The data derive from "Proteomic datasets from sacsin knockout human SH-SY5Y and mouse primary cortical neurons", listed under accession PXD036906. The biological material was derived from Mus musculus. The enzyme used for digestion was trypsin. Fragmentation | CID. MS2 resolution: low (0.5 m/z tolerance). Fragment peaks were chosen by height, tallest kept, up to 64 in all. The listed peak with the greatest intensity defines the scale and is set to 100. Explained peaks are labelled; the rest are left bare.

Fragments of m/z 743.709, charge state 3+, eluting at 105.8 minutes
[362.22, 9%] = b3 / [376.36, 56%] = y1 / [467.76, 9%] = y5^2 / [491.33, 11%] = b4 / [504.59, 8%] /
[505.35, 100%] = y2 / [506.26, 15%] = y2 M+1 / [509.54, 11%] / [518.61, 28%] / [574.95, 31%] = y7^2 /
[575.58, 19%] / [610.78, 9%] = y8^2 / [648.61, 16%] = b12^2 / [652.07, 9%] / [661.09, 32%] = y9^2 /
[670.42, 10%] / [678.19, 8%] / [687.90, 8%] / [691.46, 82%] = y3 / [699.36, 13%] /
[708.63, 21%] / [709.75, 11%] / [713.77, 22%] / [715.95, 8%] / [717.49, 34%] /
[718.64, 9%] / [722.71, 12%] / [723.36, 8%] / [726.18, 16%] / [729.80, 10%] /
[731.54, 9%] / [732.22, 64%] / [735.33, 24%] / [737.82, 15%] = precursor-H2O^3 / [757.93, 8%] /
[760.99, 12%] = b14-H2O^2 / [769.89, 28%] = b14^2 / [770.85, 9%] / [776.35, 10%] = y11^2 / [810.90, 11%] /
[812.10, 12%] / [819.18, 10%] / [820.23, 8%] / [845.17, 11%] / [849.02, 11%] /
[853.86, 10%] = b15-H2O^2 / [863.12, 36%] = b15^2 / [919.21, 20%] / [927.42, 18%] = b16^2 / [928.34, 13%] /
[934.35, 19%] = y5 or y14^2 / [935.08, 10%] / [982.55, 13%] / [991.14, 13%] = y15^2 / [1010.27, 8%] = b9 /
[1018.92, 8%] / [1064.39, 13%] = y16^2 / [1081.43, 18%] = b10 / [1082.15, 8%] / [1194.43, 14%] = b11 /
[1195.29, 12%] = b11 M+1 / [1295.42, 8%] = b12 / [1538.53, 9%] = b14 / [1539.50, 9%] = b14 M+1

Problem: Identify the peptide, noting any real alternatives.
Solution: TFLETSTETALTNEWEK(+229.16), high

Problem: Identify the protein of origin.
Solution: Band 4.1-like protein 3 (Epb41l3, Q9WV92), residues 580 to 596.

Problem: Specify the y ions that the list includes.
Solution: y1, y2, y3, y5, y7, y8, y9, y11, y15 and y16.

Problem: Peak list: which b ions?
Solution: b3, b4, b9, b10, b11, b12, b14, b15 and b16.